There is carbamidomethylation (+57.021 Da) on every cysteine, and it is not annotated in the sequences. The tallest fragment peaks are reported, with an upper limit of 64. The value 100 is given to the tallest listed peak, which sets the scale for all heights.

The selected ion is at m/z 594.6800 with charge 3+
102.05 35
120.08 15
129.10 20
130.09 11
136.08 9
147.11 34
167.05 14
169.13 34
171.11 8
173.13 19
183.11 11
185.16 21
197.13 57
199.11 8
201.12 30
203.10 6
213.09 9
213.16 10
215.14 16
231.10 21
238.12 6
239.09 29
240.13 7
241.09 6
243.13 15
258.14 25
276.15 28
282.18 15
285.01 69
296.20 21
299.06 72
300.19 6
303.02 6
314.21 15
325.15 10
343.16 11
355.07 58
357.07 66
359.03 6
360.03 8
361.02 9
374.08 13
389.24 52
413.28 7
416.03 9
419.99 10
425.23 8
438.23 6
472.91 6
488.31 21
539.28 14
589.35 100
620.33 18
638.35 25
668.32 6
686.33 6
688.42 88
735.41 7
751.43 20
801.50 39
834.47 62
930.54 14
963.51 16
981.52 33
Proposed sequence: VPVPTGSLTELVTVLEK
Assignment confidence: firm
Modified residues: none
Elemental formula: C81H140N18O26
Intensity explained: 68%
Backbone bonds with an ion: 11 of 16
Measured neutral mass: 1781.018 Da
Residues the ladder does not order: V1-P2, P4-S7, T9-E10
Fragment ions: 102.05 [imm(E)], 129.10 [y1-H2O], 130.09 [y1-NH3], 147.11 [y1], 169.13 [a2], 171.11 [internal PT-CO], 173.13 [internal SL-CO], 183.11 [internal SL-H2O], 185.16 [internal LV-CO], 197.13 [b2], 199.11 [internal PT], 201.12 [internal SL], 203.10 [internal TE-CO], 213.09 [internal TE-H2O], 213.16 [internal LV], 215.14 [internal LT], 231.10 [internal TE], 243.13 [internal EL], 258.14 [y2-H2O], 276.15 [y2], 282.18 [internal VTV-H2O], 296.20 [b3], 300.19 [internal VTV], 314.21 [internal LVT], 343.16 [internal PTGS], 389.24 [y3], 413.28 [internal LVTV], 488.31 [y4], 539.28 [internal PVPTGS], 589.35 [y5], 620.33 [b7-H2O], 638.35 [b7], 688.42 [y6], 735.41 [y14-NH3++], 751.43 [b8], 801.50 [y7], 834.47 [b9-H2O], 963.51 [b10-H2O], 981.52 [b10]

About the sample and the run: Proteins were subjected to digestion with trypsin. The mass spectrometer used for acquisition was Q Exactive. Note that fragments of known charge are reported as if singly charged.